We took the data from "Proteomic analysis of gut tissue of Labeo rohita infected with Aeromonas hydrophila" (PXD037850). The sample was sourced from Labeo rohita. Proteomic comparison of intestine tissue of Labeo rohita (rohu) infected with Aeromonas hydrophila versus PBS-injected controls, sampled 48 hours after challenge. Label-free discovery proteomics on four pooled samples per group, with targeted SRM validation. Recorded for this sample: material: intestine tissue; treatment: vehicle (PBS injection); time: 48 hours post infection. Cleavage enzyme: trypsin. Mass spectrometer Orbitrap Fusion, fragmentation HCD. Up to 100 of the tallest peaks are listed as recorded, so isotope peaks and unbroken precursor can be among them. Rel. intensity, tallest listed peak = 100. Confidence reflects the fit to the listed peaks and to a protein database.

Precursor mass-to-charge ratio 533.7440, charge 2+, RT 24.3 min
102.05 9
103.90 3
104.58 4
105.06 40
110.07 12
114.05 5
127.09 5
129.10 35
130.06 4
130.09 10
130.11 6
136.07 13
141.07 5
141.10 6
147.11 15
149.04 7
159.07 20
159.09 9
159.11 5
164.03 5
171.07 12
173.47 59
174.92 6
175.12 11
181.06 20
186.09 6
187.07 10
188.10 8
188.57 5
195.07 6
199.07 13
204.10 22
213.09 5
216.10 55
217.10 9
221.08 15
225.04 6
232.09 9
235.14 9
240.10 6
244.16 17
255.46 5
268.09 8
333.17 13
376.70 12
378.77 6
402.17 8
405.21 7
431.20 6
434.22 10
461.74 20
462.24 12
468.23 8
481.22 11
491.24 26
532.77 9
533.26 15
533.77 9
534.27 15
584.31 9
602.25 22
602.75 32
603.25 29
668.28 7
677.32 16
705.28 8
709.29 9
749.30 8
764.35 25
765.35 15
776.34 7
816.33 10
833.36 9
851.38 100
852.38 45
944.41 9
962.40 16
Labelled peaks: 147.11 (y1+ +K) | 333.17 (y3+ +GE) | 434.22 (y4+ +T) | 491.24 (y5+ +G) | 677.32 (y6+ +W) | 764.35 (y7+ +S) | 851.38 (y8+ +S) | 216.10 (b2+ +SQ) | 129.10 (y1-H2O+) | 130.09 (y1-NH3+) | 833.36 (y8-H2O+) | 962.40 (y9-NH3+) | 481.22 (y9-H2O++) | 199.07 (b2-NH3+) | 188.10 (a2+) | 102.05 (immonium E) | 159.09 (immonium W) | 130.11 (y1-H2O+ isotope) | 217.10 (b2+ isotope) | 765.35 (y7+ isotope) | 852.38 (y8+ isotope)
Interpretation: SQSSWGTGEK
Assignment confidence: 99%
Calculated mass: 1065.4727 Da; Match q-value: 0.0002; Measured neutral mass: 1065.473 Da; Residues whose order the peaks leave open: S1-Q2, G8-E9